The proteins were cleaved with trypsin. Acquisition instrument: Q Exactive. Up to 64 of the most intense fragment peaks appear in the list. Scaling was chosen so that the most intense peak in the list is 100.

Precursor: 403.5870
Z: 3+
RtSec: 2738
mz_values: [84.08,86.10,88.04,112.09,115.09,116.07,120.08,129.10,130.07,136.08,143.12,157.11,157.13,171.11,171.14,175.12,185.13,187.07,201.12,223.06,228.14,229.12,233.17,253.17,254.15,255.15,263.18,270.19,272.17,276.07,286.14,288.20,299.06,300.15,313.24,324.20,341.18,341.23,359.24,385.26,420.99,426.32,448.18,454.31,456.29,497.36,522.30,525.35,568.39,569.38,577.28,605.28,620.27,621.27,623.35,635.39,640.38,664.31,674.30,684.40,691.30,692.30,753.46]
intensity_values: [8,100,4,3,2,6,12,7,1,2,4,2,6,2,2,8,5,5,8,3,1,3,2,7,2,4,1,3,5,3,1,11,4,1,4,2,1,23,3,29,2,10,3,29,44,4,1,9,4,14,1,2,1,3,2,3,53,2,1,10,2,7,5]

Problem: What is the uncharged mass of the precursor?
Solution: The m/z less the proton mass (1.00728), all multiplied by 3, is 1207.739 Da.

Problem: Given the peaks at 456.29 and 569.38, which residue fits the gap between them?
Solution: The two peaks differ by 113.09; this matches leucine or isoleucine (L/I), residue mass 113.08.

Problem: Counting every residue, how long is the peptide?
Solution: 11 residues long.

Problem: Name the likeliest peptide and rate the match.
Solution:
1. RALIADLALRP (99%)

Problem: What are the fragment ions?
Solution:
m/z 86.10: imm. L/I
m/z 88.04: imm. D
m/z 112.09: imm. R-17
m/z 116.07: y1
m/z 157.13: internal AL-28
m/z 185.13: internal AL
m/z 187.07: internal AD
m/z 201.12: internal DL-28
m/z 228.14: b2
m/z 229.12: internal DL
m/z 255.15: y2-17
m/z 263.18: b5^2
m/z 270.19: internal LR
m/z 272.17: y2
m/z 300.15: internal IAD
m/z 313.24: a3
m/z 324.20: b3-17
m/z 341.23: b3
m/z 385.26: y3
m/z 426.32: a4
m/z 454.31: b4
m/z 456.29: y4
m/z 497.36: a5
m/z 525.35: b5
m/z 569.38: y5
m/z 623.35: b6-17
m/z 640.38: b6
m/z 684.40: y6
m/z 753.46: b7

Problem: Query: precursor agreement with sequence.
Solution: m/z calculated: 403.5873. Resulting error: -0.8 ppm.

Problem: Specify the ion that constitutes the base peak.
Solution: m/z 86.10 corresponds to imm. L/I, i.e. the immonium ion of leucine or isoleucine.

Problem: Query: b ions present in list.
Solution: b2, b3, b4, b5, b6 and b7.